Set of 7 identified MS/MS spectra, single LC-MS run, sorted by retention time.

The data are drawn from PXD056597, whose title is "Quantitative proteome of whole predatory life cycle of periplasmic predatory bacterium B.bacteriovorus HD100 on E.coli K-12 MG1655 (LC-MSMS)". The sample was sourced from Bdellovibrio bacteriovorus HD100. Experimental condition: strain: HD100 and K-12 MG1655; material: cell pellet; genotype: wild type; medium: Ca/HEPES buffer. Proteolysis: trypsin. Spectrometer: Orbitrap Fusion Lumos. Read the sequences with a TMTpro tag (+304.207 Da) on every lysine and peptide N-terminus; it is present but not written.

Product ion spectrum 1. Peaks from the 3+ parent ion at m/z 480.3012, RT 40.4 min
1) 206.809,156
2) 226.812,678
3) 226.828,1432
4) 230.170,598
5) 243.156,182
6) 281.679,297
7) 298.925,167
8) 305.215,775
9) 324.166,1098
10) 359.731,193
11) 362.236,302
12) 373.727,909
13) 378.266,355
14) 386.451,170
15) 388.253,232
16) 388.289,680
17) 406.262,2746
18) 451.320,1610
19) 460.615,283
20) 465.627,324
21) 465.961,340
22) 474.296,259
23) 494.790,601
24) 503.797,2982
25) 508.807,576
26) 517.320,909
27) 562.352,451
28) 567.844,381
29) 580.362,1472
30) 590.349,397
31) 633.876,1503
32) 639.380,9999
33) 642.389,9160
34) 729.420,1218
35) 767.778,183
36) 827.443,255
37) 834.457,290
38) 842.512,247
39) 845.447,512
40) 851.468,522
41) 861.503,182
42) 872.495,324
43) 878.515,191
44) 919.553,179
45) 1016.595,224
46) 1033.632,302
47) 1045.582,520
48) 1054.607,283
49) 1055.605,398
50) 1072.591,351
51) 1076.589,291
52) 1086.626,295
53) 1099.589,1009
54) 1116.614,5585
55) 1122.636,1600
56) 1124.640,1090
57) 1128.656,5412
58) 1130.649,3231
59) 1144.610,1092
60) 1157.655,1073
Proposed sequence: TPSRLEK, 0.98
Mods: only the fixed ones
Fragment ions: 281.679 -> y2-H2O²⁺, 305.215 -> intact tag, 373.727 -> b4²⁺, 378.266 -> a1, 406.262 -> b1, 451.320 -> y1, 474.296 -> parent-H2O³⁺, 494.790 -> b6²⁺, 508.807 -> y6-NH3²⁺, 517.320 -> y6²⁺, 562.352 -> a3, 580.362 -> y2, 590.349 -> b3, 729.420 -> b4-NH3, 842.512 -> b5-NH3, 919.553 -> y5-NH3, 1033.632 -> y6

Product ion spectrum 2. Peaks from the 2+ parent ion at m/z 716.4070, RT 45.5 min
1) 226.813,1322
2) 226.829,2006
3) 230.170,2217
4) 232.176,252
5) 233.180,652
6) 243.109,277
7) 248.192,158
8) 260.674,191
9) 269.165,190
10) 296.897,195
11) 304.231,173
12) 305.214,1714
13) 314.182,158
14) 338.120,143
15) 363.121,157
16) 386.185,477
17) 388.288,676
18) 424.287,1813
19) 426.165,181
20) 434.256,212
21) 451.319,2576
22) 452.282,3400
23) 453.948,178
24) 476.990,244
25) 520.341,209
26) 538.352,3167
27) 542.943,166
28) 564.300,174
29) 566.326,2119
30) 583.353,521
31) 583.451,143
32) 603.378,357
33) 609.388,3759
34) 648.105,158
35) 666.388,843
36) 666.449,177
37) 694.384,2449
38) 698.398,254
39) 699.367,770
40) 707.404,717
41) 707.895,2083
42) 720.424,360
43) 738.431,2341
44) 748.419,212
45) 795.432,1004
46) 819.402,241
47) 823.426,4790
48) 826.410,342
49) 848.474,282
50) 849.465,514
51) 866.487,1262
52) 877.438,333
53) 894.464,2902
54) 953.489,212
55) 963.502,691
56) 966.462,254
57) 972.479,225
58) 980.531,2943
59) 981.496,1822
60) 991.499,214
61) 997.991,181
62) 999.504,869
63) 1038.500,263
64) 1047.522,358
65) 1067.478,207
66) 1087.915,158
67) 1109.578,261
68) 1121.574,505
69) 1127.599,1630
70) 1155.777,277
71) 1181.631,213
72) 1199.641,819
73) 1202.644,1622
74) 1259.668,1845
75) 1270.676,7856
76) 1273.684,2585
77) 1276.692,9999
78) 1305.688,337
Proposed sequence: FNQEASK, 0.99
Mods: only the fixed ones
Fragment ions: 243.109 -> NQ internal, 305.214 -> intact tag, 424.287 -> a1, 451.319 -> y1, 452.282 -> b1, 520.341 -> y2-H2O, 538.352 -> y2, 566.326 -> b2, 609.388 -> y3, 666.388 -> a3, 694.384 -> b3, 707.404 -> parent-H2O²⁺, 707.895 -> parent-NH3²⁺, 720.424 -> y4-H2O, 738.431 -> y4, 795.432 -> a4, 823.426 -> b4, 848.474 -> y5-H2O, 849.465 -> y5-NH3, 866.487 -> y5, 877.438 -> b5-NH3, 894.464 -> b5, 980.531 -> y6, 981.496 -> b6

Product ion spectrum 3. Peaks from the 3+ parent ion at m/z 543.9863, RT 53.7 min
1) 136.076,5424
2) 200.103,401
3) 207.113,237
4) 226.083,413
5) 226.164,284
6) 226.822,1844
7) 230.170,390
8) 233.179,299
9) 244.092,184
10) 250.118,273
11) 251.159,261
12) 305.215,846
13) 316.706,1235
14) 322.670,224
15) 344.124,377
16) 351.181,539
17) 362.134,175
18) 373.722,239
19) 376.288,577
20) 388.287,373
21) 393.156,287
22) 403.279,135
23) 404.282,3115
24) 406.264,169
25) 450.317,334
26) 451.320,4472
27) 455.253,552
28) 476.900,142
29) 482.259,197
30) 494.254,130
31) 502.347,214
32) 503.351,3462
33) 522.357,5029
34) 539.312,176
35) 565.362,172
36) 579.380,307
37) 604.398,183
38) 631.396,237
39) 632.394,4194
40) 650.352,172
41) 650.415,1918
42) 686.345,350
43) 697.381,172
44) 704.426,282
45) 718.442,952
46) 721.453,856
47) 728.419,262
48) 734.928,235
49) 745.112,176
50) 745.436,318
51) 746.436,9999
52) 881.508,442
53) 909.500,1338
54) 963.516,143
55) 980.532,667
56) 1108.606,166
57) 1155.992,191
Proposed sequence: VVENYAQAK, 0.99
Mods: only the fixed ones
Fragment ions: 136.076 -> immonium Y, 200.103 -> AQ internal, 226.083 -> EN-H2O internal, 226.164 -> y1²⁺, 244.092 -> EN internal, 305.215 -> intact tag, 376.288 -> a1, 404.282 -> b1, 451.320 -> y1, 503.351 -> b2, 522.357 -> y2, 604.398 -> a3, 632.394 -> b3, 650.415 -> y3, 704.426 -> y4-NH3, 718.442 -> a4, 721.453 -> y4, 728.419 -> b4-H2O, 746.436 -> b4, 881.508 -> a5, 909.500 -> b5, 963.516 -> b6-NH3, 980.532 -> b6

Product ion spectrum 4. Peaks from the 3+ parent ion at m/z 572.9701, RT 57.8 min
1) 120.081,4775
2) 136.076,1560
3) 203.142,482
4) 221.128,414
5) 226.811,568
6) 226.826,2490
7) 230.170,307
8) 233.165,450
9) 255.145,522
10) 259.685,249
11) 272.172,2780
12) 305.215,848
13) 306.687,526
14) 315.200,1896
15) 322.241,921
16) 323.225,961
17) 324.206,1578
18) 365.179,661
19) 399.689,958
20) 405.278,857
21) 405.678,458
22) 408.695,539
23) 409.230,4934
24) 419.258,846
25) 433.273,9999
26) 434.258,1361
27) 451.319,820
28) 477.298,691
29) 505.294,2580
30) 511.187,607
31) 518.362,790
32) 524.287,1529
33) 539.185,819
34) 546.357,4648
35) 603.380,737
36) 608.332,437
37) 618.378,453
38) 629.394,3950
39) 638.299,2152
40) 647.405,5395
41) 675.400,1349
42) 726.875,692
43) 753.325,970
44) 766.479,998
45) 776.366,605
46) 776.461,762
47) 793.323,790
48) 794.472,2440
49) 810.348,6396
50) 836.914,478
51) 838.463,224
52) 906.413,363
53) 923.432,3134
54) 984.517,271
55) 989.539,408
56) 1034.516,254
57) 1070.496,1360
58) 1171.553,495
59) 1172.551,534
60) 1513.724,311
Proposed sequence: QITFLGDNDHPR, 0.95
Mods: only the fixed ones
Fragment ions: 120.081 -> immonium F, 255.145 -> y2-NH3, 272.172 -> y2, 305.215 -> intact tag, 405.278 -> a1, 405.678 -> y7²⁺, 409.230 -> y3, 433.273 -> b1, 518.362 -> a2, 546.357 -> b2, 629.394 -> b3-H2O, 638.299 -> y5, 647.405 -> b3, 753.325 -> y6, 766.479 -> a4, 776.461 -> b4-H2O, 793.323 -> y7-NH3, 794.472 -> b4, 810.348 -> y7, 906.413 -> y8-NH3, 923.432 -> y8, 1070.496 -> y9, 1171.553 -> y10, 1172.551 -> y10 iso1

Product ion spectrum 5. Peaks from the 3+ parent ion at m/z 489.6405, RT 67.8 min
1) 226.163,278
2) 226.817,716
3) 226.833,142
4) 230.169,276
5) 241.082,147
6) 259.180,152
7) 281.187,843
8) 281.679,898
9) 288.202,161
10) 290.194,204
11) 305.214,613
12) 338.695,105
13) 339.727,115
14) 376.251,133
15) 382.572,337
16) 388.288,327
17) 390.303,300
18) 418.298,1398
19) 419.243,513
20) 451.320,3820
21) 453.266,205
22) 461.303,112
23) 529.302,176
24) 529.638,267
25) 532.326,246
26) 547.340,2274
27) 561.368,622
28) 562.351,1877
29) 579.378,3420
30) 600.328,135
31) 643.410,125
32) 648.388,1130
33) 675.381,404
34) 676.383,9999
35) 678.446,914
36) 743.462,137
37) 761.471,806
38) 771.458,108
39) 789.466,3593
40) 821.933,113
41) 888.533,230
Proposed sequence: LEEIVQK, 0.98
Mods: only the fixed ones
Fragment ions: 226.163 -> y1²⁺, 281.679 -> y2-NH3²⁺, 290.194 -> y2²⁺, 305.214 -> intact tag, 339.727 -> y3²⁺, 390.303 -> a1, 418.298 -> b1, 451.320 -> y1, 547.340 -> b2, 561.368 -> y2-H2O, 562.351 -> y2-NH3, 579.378 -> y2, 648.388 -> a3, 676.383 -> b3, 678.446 -> y3, 761.471 -> a4, 771.458 -> b4-H2O, 789.466 -> b4, 888.533 -> b5

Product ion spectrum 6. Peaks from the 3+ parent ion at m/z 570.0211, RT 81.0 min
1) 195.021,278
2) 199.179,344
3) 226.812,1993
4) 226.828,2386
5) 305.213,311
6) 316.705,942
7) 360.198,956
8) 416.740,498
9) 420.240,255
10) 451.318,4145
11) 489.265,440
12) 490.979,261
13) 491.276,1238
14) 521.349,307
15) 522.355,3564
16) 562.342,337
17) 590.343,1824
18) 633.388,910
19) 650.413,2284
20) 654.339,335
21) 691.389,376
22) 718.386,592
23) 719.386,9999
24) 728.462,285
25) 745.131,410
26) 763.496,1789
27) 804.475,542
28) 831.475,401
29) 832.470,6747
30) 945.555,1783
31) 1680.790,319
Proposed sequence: DAVEIIIQAK, 0.99
Mods: only the fixed ones
Fragment ions: 305.213 -> intact tag, 420.240 -> b1, 451.318 -> y1, 491.276 -> b2, 522.355 -> y2, 590.343 -> b3, 633.388 -> y3-NH3, 650.413 -> y3, 691.389 -> a4, 719.386 -> b4, 763.496 -> y4, 804.475 -> a5, 832.470 -> b5, 945.555 -> b6

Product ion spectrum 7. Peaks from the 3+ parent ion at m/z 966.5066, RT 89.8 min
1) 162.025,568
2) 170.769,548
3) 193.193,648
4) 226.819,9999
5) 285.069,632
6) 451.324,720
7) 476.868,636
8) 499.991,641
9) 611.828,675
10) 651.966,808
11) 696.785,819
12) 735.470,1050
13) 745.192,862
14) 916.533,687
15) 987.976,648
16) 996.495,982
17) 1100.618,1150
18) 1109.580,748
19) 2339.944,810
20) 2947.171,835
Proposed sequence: AQEFDTILSDIEMPHMNGLK, 0.90
Mods: only the fixed ones
Fragment ions: 451.324 -> y1, 735.470 -> y4, 996.495 -> b6, 1100.618 -> y7, 1109.580 -> b7